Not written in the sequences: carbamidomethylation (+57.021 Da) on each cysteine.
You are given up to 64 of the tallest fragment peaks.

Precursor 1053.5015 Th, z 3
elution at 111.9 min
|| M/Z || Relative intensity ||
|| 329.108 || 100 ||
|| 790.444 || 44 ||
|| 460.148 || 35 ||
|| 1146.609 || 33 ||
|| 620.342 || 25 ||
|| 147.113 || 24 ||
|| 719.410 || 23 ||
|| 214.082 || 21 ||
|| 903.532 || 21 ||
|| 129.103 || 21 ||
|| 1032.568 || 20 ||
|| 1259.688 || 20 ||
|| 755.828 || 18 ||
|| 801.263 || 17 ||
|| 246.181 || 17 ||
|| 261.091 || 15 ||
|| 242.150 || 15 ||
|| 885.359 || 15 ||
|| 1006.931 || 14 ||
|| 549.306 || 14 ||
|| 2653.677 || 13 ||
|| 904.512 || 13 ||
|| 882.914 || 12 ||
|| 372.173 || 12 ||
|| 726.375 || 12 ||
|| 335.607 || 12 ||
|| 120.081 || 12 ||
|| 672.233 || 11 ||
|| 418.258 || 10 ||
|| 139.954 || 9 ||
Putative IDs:
1) [Formyl]-GQDMETEAHQNKLEEMINELAVAMTAVK (confidence 0.90)
Modified residues: formylation on the N-terminus
Molecular formula: C131H216N36O48S3
Monoisotopic mass: 3157.4730 Da
Backbone bonds with an ion: 15 of 27
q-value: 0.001
Protein: Transmembrane emp24 domain-containing protein 2 (TMED2, Q15363)
Taxon: Homo sapiens
Neutral mass: 3157.483 Da
Residues the ladder does not order: G1-Q2, E5-L13, E14-M16, T25-A26
Explained peaks:
129.103 → y1-H2O+
147.113 → y1+
214.082 → b2+
242.150 → int AVA
246.181 → y2+
261.091 → int ME
329.108 → b3+
372.173 → int LEE
418.258 → y4+
460.148 → b4+
549.306 → y5+
620.342 → y6+
672.233 → b6-H2O+
719.410 → y7+
755.828 → b13++
790.444 → y8+
801.263 → b7-H2O+
903.532 → y9+
1006.931 → b17++
1032.568 → y10+
1146.609 → y11+
1259.688 → y12+

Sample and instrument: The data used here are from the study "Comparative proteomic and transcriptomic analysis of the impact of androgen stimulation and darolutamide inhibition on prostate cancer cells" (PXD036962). The specimen is from Homo sapiens. Sample details: strain: VCaP; material: prostate cancer cell line. Proteolytic enzyme: trypsin. Instrument and fragmentation method: Q Exactive Plus, HCD.